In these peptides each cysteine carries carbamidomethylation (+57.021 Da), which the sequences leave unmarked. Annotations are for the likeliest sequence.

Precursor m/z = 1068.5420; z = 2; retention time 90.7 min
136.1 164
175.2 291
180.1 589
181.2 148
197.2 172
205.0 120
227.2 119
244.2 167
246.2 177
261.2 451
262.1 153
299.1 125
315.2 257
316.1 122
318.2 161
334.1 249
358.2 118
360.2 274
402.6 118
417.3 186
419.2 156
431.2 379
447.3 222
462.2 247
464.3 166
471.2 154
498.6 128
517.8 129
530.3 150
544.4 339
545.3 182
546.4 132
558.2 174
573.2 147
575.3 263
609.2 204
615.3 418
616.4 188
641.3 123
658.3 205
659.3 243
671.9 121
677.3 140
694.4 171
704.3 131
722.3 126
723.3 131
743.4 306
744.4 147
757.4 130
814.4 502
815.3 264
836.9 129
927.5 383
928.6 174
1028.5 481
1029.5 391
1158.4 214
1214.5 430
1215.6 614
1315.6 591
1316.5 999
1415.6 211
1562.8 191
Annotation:
175.2 y1+
246.2 y2+
261.2 b2+
318.2 b3+
360.2 y3+
419.2 a4+
431.2 y4+
447.3 b4+
544.4 y5+
558.2 b5-NH3+
575.3 b5+
615.3 y6+
616.4 y6+ isotope
658.3 y13++
694.4 a6+
704.3 b6-H2O+
722.3 b6+
743.4 y7+
744.4 y7+ isotope
814.4 y8+
815.3 y8+ isotope
927.5 y9+
928.6 y9+ isotope
1028.5 y10+
1029.5 y10+ isotope
1214.5 y12+
1315.6 y13+
Best candidate: LM[+15.9949]GEQFVTGETIAQALANAR
Reliability: very high, 99%
PTMs: oxidation on M2
Molecular formula: C91H150N26O31S
Monoisotopic mass: 2135.0681 Da
Mass error: +0.6 ppm
Intensity explained: 50%
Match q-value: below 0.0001
Order taken from the database: L1-M2, G9-E10

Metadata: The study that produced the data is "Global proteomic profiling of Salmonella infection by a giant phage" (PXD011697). The biological source of the sample is Salmonella phage SPN3US. Sample conditions: material: cells; medium: M9CA medium with glucose. Proteins were proteolysed with trypsin. Instrument: Orbitrap Fusion Lumos. Fragment tolerance: 0.5 m/z.